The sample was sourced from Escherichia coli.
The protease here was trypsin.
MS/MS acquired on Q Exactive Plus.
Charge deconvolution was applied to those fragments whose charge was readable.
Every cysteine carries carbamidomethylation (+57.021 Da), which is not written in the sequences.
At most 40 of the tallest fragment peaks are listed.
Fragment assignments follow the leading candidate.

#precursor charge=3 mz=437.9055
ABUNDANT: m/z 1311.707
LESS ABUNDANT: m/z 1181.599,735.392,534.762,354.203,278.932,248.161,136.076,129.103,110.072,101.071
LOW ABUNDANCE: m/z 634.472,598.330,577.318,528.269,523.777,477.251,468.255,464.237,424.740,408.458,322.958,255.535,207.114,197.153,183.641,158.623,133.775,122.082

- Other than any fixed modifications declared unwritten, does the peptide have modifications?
  Modifications to report: none.

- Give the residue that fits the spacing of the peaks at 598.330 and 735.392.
  The two peaks differ by 137.062; this matches histidine (H), residue mass 137.059.

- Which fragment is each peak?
  101.071 imm. Q, 110.072 imm. H, 129.103 y1-H2O, 248.161 y2, 424.740 b7(2+), 464.237 y4, 468.255 b8(2+), 523.777 b9-H2O(2+), 577.318 y5, 598.330 b5, 735.392 b6, 1311.707 p

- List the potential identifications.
  ARIEQHLSETK (high)

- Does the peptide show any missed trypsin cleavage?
  1 missed: after R2.